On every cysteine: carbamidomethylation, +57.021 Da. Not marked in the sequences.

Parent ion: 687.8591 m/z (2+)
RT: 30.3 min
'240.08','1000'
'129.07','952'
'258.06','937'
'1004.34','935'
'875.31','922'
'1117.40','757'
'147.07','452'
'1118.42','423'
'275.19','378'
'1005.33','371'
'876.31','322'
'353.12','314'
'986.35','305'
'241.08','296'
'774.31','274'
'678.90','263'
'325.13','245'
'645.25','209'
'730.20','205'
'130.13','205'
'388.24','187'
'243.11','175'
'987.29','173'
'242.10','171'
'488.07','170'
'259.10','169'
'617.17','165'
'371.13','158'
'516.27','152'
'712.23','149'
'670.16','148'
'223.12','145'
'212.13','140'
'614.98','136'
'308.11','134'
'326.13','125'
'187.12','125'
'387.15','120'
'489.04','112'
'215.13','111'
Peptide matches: {"EQIETEEQIKK": "very strong"}
PTMs: none; Molecular formula: C58H99N15O23; Mass error: -0.1 ppm; Cleavages seen: 9 of 10; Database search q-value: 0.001; Source protein: Tryptophan-rich protein (PBANKA_0623300, A0A509AJW4); Residues: 116-126; Species: Plasmodium berghei
What each peak is: 129.07 -> y1-H2O | 147.07 -> y1 | 240.08 -> b2-H2O | 258.06 -> b2 | 275.19 -> y2 | 353.12 -> b3-H2O | 371.13 -> b3 | 388.24 -> y3 | 516.27 -> y4 | 645.25 -> y5 | 678.90 -> prec-H2O^2 | 712.23 -> b6-H2O | 730.20 -> b6 | 774.31 -> y6 | 875.31 -> y7 | 876.31 -> y7 isotope | 1004.34 -> y8 | 1005.33 -> y8 isotope | 1117.40 -> y9 | 1118.42 -> y9 isotope

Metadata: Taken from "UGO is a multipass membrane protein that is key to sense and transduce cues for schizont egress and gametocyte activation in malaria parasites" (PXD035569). Organism(s): Plasmodium berghei ANKA. Recorded for this sample: strain: ANKA; material: purified gametocytes; extract: co-immunoprecipitation, on-bead trypsin digest. Enzyme: trypsin. What were the spectra measured on? Orbitrap Fusion Lumos. Fragment masses are of low resolution, good to about 0.5 m/z.